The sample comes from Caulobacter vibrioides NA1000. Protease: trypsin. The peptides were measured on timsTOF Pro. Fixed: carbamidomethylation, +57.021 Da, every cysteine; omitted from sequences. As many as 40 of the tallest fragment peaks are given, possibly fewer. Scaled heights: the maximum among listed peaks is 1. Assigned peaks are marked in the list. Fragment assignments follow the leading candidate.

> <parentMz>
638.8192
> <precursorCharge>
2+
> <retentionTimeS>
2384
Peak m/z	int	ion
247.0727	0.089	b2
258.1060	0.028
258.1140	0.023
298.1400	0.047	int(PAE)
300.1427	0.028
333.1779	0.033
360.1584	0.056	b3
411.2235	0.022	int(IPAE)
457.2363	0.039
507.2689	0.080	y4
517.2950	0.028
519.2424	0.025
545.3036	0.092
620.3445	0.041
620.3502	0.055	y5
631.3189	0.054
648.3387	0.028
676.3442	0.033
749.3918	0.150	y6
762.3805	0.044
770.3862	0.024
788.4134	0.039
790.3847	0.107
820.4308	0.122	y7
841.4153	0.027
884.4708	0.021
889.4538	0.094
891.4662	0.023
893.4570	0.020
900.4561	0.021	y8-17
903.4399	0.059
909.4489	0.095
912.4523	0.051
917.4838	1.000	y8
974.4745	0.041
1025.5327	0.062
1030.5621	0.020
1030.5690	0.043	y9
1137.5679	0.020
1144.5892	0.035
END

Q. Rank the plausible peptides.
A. MDIPAELNFAR - 99%

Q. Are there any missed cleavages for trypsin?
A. Zero missed sites.